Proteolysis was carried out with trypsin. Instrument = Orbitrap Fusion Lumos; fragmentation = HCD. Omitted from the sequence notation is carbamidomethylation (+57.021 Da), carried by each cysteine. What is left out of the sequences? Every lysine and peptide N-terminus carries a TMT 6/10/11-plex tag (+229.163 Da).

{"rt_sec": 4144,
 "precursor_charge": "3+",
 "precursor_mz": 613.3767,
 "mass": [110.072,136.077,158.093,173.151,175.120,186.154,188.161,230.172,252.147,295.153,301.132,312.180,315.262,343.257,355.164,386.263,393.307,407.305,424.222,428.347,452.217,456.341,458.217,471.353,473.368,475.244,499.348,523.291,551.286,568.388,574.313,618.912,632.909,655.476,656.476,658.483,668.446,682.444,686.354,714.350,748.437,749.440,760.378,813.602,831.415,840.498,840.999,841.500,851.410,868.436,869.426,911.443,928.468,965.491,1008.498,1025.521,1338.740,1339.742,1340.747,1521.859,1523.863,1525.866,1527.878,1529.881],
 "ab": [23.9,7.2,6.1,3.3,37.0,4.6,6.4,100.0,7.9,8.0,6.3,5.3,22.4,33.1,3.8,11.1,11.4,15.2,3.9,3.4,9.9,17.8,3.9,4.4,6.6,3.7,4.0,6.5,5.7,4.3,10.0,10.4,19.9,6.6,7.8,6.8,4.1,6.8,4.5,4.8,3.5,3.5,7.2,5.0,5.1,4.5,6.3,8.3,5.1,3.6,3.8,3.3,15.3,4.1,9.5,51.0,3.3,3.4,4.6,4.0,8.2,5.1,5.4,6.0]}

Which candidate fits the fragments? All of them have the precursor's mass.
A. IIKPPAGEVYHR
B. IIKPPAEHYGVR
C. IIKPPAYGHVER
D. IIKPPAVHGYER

A, sequence IIKPPAGEVYHR. Matched b and y fragment ions: 16 for A, 10 for B, 10 for C and 10 for D.

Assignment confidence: 99%
Fragment assignments: {"175.120": "y1", "312.180": "y2", "475.244": "y3", "574.313": "y4", "760.378": "y6", "831.415": "y7", "928.468": "y8", "1025.521": "y9", "748.437": "y11++", "343.257": "b1", "456.341": "b2", "813.602": "b3", "407.305": "b3++", "568.388": "b7++", "632.909": "b8++", "682.444": "b9++", "158.093": "y1-NH3", "295.153": "y2-NH3", "458.217": "y3-NH3", "911.443": "y8-NH3", "1008.498": "y9-NH3", "315.262": "a1", "428.347": "a2", "301.132": "internal YH", "355.164": "internal PAGE", "452.217": "internal PPAGE", "471.353": "internal IK", "551.286": "internal PPAGEV", "110.072": "immonium H", "136.077": "immonium Y", "230.172": "tag ion"}